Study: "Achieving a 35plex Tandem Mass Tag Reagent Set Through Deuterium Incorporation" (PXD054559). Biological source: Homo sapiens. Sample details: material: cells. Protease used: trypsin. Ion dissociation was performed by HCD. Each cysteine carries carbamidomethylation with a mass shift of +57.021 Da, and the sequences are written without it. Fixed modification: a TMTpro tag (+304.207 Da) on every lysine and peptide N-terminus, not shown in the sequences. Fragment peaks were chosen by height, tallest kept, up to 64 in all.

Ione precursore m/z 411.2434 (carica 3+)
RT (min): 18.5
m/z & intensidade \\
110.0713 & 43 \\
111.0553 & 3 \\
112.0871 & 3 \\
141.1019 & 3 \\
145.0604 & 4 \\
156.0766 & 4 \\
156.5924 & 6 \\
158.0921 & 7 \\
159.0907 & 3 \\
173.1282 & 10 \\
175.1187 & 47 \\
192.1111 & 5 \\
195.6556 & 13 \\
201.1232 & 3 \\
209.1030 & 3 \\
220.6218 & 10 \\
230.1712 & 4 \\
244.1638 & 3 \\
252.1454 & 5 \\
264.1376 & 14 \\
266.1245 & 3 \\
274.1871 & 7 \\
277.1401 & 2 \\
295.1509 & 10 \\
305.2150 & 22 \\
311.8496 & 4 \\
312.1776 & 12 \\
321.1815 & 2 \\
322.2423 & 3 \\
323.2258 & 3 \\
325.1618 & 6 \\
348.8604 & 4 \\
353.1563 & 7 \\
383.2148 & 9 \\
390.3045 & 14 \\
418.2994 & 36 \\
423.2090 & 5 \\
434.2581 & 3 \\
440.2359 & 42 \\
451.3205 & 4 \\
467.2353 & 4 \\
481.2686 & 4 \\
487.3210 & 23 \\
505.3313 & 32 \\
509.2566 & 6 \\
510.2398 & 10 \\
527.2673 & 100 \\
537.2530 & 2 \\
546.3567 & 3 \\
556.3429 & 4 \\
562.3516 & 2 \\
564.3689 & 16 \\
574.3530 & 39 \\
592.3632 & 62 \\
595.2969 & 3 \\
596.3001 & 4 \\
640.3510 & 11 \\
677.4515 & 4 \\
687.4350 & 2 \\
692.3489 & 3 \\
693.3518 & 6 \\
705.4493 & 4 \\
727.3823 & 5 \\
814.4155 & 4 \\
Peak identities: 110.0713 -> imm. H, 112.0871 -> imm. R-NH3, 145.0604 -> SG internal, 156.5924 -> y2++, 158.0921 -> y1-NH3, 173.1282 -> SL-CO internal, 175.1187 -> y1, 192.1111 -> y3++, 201.1232 -> SL internal, 209.1030 -> AH internal, 220.6218 -> y4++, 264.1376 -> y5++, 266.1245 -> GAH internal, 295.1509 -> y2-NH3, 305.2150 -> cleaved tag, 312.1776 -> y2, 353.1563 -> SGAH internal, 383.2148 -> y3, 390.3045 -> a1, 418.2994 -> b1, 423.2090 -> y4-NH3, 440.2359 -> y4, 487.3210 -> b2-H2O, 505.3313 -> b2, 509.2566 -> y5-H2O, 510.2398 -> y5-NH3, 527.2673 -> y5, 564.3689 -> a3, 574.3530 -> b3-H2O, 592.3632 -> b3, 640.3510 -> y6, 677.4515 -> a4, 687.4350 -> b4-H2O, 705.4493 -> b4, 727.3823 -> y7, 814.4155 -> y8
Best match: ISSLSGAHR
Estimated probability: 90%
Could also be: none in contention
Modifications: only the fixed ones
Formula: C46[13C]7H91N15[15N]2O16
Precursor error: +6.4 ppm
Intensity explained: 85%
Cleavages seen: 8 of 8
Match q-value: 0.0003
From protein: Probable ATP-dependent RNA helicase DHX37 (DHX37, Q8IY37)
Protein positions: 143-151
Organism: Homo sapiens
Neutral mass: 1230.708 Da